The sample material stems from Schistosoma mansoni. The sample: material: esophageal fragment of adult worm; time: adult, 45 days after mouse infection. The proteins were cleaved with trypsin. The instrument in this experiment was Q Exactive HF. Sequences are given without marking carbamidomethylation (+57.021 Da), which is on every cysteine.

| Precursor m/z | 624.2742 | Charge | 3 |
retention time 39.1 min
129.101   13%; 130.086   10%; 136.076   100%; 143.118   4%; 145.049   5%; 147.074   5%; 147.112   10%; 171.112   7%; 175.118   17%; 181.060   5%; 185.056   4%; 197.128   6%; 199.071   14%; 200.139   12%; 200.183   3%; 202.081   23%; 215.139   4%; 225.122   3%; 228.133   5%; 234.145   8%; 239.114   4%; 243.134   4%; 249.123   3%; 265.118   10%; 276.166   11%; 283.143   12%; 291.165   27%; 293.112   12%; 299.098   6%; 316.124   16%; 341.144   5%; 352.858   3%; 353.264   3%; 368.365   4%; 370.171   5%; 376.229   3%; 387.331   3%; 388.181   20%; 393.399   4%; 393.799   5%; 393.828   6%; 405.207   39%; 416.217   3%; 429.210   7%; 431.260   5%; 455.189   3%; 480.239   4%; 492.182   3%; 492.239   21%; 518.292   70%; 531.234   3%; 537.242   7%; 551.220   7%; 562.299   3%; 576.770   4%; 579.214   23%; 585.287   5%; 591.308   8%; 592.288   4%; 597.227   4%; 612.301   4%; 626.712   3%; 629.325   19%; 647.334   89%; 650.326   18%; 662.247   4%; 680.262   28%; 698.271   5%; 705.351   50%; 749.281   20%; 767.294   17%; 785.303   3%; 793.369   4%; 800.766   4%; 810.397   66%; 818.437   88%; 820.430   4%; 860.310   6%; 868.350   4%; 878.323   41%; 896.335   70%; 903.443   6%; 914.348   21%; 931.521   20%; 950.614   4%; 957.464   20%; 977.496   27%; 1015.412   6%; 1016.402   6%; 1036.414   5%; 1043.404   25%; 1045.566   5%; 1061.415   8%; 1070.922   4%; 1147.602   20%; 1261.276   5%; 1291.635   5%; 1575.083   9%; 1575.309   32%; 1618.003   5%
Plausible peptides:
1. EDNTHTSEFYELNGSK | 0.99
Modifications: none; Formula: C79H115N21O32; Error: -0.5 ppm; From protein: Serpin, putative (A0A3Q0KGR1); Location: 181-196; Protein's organism: Schistosoma mansoni; Order not fixed by the main ion series: E1-H5
What each peak is:
129.101 y1-H2O
130.086 y1-NH3
136.076 imm Y
147.112 y1
200.139 int(LN-CO)
215.139 int(EL-CO)
225.122 int(EL-H2O)
228.133 int(LN)
234.145 y2
239.114 int(TH)
243.134 int(EL)
265.118 int(YE-CO)
291.165 y3
293.112 int(YE)
388.181 y4-NH3
405.207 y4
455.189 int(HTSE)
518.292 y5
579.214 b5-H2O
597.227 b5
629.325 y6-H2O
647.334 y6
680.262 b6-H2O
698.271 b6
767.294 b7-H2O
785.303 b7
793.369 y7-NH3
810.397 y7
896.335 b8-H2O
914.348 b8
957.464 y8
1043.404 b9-H2O
1061.415 b9
Another precursor seems to contribute: SNNLLNVSETR, 2+, precursor 623.82. Ions: y1 175.118, b2 202.081, y2 276.166, b3 316.124, b4 429.210, y4 492.239, y5 591.308, y6 705.351, y7 818.437, y8 931.521, y9 1045.566